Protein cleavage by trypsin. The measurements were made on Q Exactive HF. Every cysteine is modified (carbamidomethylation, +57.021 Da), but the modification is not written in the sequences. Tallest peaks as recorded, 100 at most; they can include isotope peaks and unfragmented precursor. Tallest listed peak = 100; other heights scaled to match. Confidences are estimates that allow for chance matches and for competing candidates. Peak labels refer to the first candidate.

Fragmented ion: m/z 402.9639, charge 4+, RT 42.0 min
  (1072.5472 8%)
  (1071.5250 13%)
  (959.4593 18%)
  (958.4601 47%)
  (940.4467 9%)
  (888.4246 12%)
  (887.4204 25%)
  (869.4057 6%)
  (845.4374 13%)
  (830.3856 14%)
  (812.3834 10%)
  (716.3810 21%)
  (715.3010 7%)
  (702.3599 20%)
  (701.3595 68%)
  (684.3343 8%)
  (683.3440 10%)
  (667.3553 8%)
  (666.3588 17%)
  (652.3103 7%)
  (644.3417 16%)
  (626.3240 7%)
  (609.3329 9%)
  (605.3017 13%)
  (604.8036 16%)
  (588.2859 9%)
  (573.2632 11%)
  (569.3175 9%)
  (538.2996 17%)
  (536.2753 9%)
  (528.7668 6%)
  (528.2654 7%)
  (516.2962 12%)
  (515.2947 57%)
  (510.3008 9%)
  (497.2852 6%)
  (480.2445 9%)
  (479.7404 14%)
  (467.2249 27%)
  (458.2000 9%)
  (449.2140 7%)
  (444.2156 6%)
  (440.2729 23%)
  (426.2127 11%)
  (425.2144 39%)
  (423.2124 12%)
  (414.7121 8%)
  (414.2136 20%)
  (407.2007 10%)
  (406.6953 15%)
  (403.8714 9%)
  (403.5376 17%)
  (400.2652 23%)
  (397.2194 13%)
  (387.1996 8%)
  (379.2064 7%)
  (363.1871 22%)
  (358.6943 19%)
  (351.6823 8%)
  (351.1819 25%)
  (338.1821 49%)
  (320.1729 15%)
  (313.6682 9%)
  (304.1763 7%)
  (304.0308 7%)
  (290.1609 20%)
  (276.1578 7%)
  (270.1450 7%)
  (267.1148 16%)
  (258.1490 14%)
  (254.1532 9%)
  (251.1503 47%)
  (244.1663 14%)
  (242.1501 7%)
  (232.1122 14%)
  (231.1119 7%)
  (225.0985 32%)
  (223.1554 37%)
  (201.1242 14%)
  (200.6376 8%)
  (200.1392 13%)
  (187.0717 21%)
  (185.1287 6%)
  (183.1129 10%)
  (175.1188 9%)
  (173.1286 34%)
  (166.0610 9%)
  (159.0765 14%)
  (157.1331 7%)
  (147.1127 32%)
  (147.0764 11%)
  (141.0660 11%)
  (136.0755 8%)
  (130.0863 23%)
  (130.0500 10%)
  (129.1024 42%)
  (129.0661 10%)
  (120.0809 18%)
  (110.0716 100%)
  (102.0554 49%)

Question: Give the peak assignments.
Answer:
ion	m/z
y1	147.1127
y2	244.1663
y3	400.2652
y3²⁺	200.6376
y4	515.2947
y4²⁺	258.1490
y5	644.3417
y6	701.3595
y6²⁺	351.1819
y8	887.4204
y8²⁺	444.2156
y9	958.4601
y9²⁺	479.7404
y10²⁺	536.2753
y11²⁺	604.8036
b2	201.1242
b5	538.2996
b13²⁺	683.3440
y1-H2O	129.1024
y1-NH3	130.0863
y4-H2O	497.2852
y5-H2O	626.3240
y5-H2O²⁺	313.6682
y6-NH3	684.3343
y7-H2O	812.3834
y7-H2O²⁺	406.6953
y8-H2O	869.4057
y9-H2O	940.4467
b2-H2O	183.1129
b3-H2O	270.1450
a2	173.1286
a5	510.3008
internal-AG	129.0661
internal-IA-CO	157.1331
internal-GE-CO	159.0765
internal-IA	185.1287
internal-GE	187.0717
internal-IH-CO	223.1554
internal-IAG	242.1501
internal-IH	251.1503
internal-SIH-H2O	320.1729
internal-SIH	338.1821
internal-HIAG	379.2064
internal-SSIH	425.2144
internal-GEDR	458.2000
immonium E	102.0554
immonium H	110.0716
y6²⁺ M+1	351.6823
y7-H2O²⁺ M+1	407.2007
y9²⁺ M+1	480.2445
y4 M+1	516.2962
y11²⁺ M+1	605.3017
y6 M+1	702.3599
y8 M+1	888.4246
y9 M+1	959.4593

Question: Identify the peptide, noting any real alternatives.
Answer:
1. LSSIHIAGEGEDRPK - 99%

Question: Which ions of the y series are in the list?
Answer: y1, y2, y3, y4, y5, y6, y8, y9, y10 and y11.